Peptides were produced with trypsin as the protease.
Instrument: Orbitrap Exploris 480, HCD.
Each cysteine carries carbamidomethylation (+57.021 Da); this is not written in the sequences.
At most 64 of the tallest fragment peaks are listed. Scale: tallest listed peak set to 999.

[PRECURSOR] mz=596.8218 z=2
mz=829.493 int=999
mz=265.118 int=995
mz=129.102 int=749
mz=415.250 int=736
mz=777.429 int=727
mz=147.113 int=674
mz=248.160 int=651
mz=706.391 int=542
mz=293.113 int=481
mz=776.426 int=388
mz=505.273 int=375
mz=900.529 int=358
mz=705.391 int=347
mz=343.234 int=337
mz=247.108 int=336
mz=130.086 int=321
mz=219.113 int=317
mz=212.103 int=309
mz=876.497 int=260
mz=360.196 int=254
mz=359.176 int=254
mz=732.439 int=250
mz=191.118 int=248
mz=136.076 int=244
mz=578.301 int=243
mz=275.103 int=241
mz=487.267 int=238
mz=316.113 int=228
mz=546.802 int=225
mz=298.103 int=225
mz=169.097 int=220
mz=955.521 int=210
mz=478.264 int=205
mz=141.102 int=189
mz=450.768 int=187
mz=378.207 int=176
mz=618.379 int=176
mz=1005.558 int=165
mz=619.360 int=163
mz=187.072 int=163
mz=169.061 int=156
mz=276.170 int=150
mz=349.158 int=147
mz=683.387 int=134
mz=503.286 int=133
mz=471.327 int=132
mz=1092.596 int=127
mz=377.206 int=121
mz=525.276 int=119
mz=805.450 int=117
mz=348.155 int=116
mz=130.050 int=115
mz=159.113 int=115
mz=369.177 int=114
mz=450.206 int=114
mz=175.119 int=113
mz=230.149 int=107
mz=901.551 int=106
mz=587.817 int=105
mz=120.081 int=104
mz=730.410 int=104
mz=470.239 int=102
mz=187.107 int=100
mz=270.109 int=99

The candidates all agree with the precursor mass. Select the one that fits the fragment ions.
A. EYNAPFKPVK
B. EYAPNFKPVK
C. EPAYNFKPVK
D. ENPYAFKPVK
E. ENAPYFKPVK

B fits best. Counting the matched b and y ions gives 6 for A, 9 for B, 4 for C, 3 for D and 3 for E.

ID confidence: very strong
Fragment matches: 829.493 -> y7, 265.118 -> a2, 129.102 -> y1-18, 415.250 -> y7^2, 147.113 -> y1, 293.113 -> b2, 900.529 -> y8, 343.234 -> y3, 130.086 -> y1-17, 732.439 -> y6, 136.076 -> imm Y, 275.103 -> b2-18, 487.267 -> internal PNFK, 450.768 -> y8^2, 683.387 -> internal PNFKPV, 471.327 -> y4, 587.817 -> precursor-18^2, 120.081 -> imm F